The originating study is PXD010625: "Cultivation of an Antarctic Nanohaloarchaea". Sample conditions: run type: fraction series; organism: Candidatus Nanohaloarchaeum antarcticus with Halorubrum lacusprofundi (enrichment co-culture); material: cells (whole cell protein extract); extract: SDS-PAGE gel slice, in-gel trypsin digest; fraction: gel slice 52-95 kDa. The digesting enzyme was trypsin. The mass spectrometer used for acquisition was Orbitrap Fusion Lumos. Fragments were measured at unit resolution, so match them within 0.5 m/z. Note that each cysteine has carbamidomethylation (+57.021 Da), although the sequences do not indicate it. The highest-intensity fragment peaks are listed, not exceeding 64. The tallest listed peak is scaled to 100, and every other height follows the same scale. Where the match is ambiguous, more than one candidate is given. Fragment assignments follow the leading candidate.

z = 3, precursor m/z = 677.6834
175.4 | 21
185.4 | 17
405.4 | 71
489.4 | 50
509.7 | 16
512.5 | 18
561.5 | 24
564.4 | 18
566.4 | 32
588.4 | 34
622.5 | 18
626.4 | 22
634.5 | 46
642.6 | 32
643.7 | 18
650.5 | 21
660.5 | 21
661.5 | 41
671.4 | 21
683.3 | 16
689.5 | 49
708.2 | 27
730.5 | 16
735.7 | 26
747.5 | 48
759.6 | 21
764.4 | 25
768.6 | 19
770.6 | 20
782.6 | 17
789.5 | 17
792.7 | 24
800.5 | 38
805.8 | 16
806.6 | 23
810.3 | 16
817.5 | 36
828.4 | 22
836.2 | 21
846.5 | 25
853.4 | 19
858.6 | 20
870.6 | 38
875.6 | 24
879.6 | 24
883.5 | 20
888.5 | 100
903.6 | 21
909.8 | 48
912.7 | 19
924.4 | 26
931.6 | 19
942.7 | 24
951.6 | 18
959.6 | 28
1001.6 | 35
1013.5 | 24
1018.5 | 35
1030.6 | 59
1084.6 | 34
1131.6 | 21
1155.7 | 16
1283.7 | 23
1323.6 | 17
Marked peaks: 489.4 is y5; 588.4 is y6; 689.5 is y7; 817.5 is y8; 888.5 is y9; 1001.6 is y10; 853.4 is y17²⁺; 924.4 is y19²⁺; 185.4 is b2; 1030.6 is b11; 800.5 is b17²⁺; 671.4 is y7-H2O; 879.6 is y18-H2O²⁺; 683.3 is b8-NH3; 883.5 is b10-H2O; 1013.5 is b11-NH3
Call: AIAAGNTTSNEIAQTVGIDGK - very likely
Elemental formula: C84H143N25O33
Theoretical neutral mass: 2030.0280 Da
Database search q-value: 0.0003
Precursor neutral mass: 2030.028 Da
Order taken from the database: A1-I2, G5-E11, I18-K21